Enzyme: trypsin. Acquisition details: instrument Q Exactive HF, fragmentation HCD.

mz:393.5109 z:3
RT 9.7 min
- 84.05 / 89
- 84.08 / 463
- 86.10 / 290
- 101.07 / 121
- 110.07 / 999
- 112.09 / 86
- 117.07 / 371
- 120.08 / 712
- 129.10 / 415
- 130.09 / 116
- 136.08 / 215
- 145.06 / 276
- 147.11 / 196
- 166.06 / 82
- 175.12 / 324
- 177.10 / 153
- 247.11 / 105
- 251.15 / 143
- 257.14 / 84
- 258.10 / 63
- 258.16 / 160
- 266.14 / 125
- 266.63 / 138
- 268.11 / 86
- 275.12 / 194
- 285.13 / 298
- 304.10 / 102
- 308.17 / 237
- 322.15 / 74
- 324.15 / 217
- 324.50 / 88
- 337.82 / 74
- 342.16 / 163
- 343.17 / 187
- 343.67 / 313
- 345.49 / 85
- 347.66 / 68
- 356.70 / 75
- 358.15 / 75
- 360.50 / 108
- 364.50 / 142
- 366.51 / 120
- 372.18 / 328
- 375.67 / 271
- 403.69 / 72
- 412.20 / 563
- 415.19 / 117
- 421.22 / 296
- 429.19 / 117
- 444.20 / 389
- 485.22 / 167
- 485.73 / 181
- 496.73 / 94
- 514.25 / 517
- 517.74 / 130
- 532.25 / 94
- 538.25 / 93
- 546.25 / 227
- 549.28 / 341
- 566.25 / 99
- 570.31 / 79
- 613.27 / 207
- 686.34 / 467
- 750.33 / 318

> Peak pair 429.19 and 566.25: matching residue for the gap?
Gap 137.06: histidine (H), residue mass 137.06.

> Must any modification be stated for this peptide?
Yes, oxidation on M8.

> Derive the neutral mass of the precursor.
Neutral mass = 3 × (m/z − 1.00728) = 1177.511 Da.

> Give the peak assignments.
y1 175.12 | y2 322.15 | y3 485.22 | y4 613.27 | y5 750.33 | y5++ 375.67 | y6++ 444.20 | y7++ 517.74 | y7+++ 345.49 | y8++ 546.25 | y8+++ 364.50 | b2 145.06 | b4 429.19 | b5 566.25 | b6++ 347.66 | y2-CH4SO 258.16 | y3-CH4SO 421.22 | y4-CH4SO 549.28 | y5-CH4SO 686.34 | y5-CH4SO++ 343.67 | y6-CH4SO++ 412.20 | y7-CH4SO++ 485.73 | y8-CH4SO++ 514.25 | a2 117.07 | a5 538.25 | prec-CH4SO+++ 372.18 | int GFH 342.16 | immonium Q-NH3 84.05 | immonium Q 101.07 | immonium H 110.07 | immonium R-NH3 112.09 | immonium F 120.08 | immonium Y 136.08

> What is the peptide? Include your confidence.
#1 SGFHHQYM(+15.99)R (confidence 0.99)